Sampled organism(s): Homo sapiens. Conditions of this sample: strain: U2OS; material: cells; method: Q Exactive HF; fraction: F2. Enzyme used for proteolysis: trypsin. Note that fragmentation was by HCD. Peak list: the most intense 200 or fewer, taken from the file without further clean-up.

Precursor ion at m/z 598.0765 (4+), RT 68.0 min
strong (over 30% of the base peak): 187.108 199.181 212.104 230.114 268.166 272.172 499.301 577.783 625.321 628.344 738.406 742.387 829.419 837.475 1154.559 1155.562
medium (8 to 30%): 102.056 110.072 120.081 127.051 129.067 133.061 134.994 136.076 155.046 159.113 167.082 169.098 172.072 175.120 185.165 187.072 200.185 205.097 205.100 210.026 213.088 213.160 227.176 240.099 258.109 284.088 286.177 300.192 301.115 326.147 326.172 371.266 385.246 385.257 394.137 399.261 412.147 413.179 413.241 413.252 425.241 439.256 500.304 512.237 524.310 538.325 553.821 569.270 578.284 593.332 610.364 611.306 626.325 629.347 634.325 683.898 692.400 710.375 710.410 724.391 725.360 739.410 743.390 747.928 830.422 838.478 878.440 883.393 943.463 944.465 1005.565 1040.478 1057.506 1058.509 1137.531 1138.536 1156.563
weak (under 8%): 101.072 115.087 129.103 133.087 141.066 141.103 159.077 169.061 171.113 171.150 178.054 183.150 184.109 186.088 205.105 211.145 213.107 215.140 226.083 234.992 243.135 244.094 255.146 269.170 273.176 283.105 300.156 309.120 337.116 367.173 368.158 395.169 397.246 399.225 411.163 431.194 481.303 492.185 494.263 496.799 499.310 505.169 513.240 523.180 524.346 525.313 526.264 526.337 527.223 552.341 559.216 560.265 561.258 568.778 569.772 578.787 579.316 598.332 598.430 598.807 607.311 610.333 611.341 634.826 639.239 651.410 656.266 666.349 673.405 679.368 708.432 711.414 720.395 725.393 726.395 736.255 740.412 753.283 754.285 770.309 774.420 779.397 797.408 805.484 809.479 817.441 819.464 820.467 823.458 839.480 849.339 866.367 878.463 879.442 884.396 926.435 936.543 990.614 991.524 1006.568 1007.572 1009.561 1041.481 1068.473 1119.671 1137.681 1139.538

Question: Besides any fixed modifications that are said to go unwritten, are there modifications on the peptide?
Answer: No reportable modification.

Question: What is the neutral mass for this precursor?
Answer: Multiplying (m/z − 1.00728) by 4 gives a neutral mass of 2388.277 Da.

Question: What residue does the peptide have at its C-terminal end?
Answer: Arginine, R.

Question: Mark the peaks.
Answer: 102.06: imm. E, 159.08: internal GE-CO, 159.11: internal VS-CO, 169.06: internal GE-H2O, 169.10: internal VS-H2O, 171.11: internal IG, 175.12: y1, 183.15: internal IP-CO, 184.11: internal PN-CO, 185.17: internal LV-CO, 187.07: internal GE, 187.11: internal VS, 199.18: a2, 200.19: a2 iso1, 211.15: internal IP, 212.10: internal PN, 213.09: internal PD, 213.11: internal PN iso1, 213.16: internal LV, 226.08: internal NE-H2O, 227.18: b2, 244.09: internal NE, 255.15: y2-NH3, 268.17: internal VVS-H2O, 269.17: internal VVS-H2O iso1, 272.17: y2, 273.18: y2 iso1, 286.18: internal VVS, 300.16: internal IGE, 300.19: internal SVI, 326.15: internal PNN, 326.17: internal PDL, 385.25: a4, 385.26: y3, 397.25: internal SVIP, 399.26: internal LVVS, 413.18: internal PNNS, 413.24: b4, 425.24: internal PDLV, 499.30: y4, 500.30: y4 iso1, 524.31: internal PDLVV, 525.31: internal PDLVV iso1, 527.22: internal PNNSN, 568.78: y10-H2O²⁺, 569.27: y10-NH3²⁺, 569.77: y10-NH3²⁺ iso1, 577.78: y10²⁺, 578.28: y10²⁺ iso1, 578.79: y10²⁺ iso2, 607.31: b6-H2O, 610.33: y5-H2O, 611.34: internal PDLVVS, 625.32: b6, 626.33: b6 iso1, 628.34: y5, 629.35: y5 iso1, 634.33: y11²⁺, 634.83: y11²⁺ iso1, 656.27: internal PNNSNE, 710.41: a7, 711.41: a7 iso1, 720.40: b7-H2O, 725.36: y6-NH3, 738.41: b7, 739.41: b7 iso1, 740.41: b7 iso2, 742.39: y6, 743.39: y6 iso1, 809.48: a8, 817.44: y15-H2O²⁺, 819.46: b8-H2O, 820.47: b8-H2O iso1, 829.42: y7, 830.42: y7 iso1, 837.48: b8, 838.48: b8 iso1, 839.48: b8 iso2, 926.44: y8-NH3, 936.54: b9, 943.46: y8, 944.47: y8 iso1, 1005.57: b10-H2O, 1006.57: b10-H2O iso1, 1007.57: b10-H2O iso2, 1040.48: y9-NH3, 1041.48: y9-NH3 iso1, 1057.51: y9, 1058.51: y9 iso1, 1137.53: y10-NH3, 1138.54: y10-NH3 iso1, 1139.54: y10-NH3 iso2, 1154.56: y10, 1155.56: y10 iso1, 1156.56: y10 iso2

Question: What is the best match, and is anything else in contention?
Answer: LIGEPDLVVSVIPNNSNENIPR (very high)

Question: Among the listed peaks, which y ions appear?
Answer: y1, y2, y3, y4, y5, y6, y7, y8, y9, y10 and y11.

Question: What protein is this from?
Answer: RecQ-mediated genome instability protein 1 (RMI1, Q9H9A7), residues 210 to 231.

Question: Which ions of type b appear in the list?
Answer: b2, b4, b6, b7, b8 and b9.

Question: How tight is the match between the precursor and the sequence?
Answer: The calculated m/z comes out at 598.0735, for an error of +5.0 ppm.